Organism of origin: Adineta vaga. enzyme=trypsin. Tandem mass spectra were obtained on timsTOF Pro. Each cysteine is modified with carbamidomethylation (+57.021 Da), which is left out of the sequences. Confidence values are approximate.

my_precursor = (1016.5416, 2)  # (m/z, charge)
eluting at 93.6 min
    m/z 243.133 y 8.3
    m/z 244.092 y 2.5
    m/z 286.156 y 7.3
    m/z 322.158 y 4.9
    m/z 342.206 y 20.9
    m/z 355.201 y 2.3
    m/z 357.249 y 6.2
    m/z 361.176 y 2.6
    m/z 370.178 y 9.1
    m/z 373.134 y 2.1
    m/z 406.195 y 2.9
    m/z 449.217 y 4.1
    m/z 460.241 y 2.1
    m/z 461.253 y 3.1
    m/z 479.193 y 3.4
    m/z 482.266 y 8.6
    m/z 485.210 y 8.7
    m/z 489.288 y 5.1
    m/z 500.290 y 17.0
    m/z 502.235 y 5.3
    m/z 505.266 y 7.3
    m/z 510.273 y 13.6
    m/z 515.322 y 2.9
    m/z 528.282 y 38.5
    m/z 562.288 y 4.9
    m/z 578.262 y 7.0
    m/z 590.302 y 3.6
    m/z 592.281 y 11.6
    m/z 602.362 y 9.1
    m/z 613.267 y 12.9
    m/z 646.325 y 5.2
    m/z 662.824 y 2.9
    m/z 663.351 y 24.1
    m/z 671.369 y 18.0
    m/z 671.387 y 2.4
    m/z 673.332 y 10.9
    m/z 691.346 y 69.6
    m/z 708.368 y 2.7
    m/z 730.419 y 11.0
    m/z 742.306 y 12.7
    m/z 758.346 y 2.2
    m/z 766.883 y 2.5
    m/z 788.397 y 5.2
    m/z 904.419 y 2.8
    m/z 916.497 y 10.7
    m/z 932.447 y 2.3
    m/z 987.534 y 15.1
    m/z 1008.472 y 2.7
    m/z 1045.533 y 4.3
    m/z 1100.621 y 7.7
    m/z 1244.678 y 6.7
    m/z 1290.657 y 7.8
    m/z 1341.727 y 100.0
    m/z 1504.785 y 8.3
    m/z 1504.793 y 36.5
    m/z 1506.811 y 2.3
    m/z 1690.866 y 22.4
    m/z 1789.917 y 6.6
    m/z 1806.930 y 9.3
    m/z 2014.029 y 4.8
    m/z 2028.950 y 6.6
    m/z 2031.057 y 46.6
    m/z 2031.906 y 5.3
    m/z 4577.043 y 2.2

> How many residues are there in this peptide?
It has 17 residues.

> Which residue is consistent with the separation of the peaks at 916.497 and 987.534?
A residue mass of 71.037, that of alanine (A), matches the observed gap of 71.037.

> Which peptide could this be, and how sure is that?
ELVWYPGSLAWQLNLSR (near certain, 99%)

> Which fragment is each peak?
243.133 b2, 286.156 int VW, 342.206 b3, 449.217 int VWY, 500.290 a4, 510.273 b4-H2O, 528.282 b4, 602.362 y5, 663.351 a5, 671.369 y12 2+, 673.332 b5-H2O, 691.346 b5, 730.419 y6, 788.397 b6, 916.497 y7, 932.447 b8, 987.534 y8, 1045.533 b9, 1100.621 y9, 1244.678 y11, 1341.727 y12, 1504.793 y13, 1690.866 y14, 1789.917 y15

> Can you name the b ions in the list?
b2, b3, b4, b5, b6, b8 and b9.

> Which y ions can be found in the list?
y5, y6, y7, y8, y9, y11, y12, y13, y14 and y15.